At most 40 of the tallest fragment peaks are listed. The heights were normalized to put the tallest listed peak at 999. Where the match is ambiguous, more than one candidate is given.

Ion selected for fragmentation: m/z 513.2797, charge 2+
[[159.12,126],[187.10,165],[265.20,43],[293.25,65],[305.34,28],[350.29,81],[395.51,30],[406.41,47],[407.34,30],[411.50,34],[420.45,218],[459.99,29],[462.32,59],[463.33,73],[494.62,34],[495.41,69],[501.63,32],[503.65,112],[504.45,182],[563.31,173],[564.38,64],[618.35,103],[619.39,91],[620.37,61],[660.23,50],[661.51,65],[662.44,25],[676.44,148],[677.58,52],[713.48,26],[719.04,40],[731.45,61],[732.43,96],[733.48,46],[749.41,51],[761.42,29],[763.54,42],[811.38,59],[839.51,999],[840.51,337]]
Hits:
* SVYLTDISK 99%
PTMs: none
Elemental formula: C46H76N10O16
Precursor error: +0.8 ppm
Matched intensity: 68%
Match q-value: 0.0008
Measured neutral mass: 1024.545 Da
Order not fixed by the main ion series: S1-V2, D6-K9
Fragment annotation: 462.32 is y4, 563.31 is y5, 676.44 is y6, 839.51 is y7, 420.45 is y7 2+, 187.10 is b2, 350.29 is b3, 463.33 is b4, 564.38 is b5, 661.51 is b6-H2O, 159.12 is a2, 504.45 is parent-H2O 2+, 662.44 is b6-H2O isotope, 677.58 is y6 isotope, 840.51 is y7 isotope

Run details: Species listed for the study: Bathymodiolus thermophilus and Bathymodiolus azoricus. The sample: material: gill tissue. enzyme=trypsin. Low-resolution MS/MS; allow 0.5 m/z on fragment masses.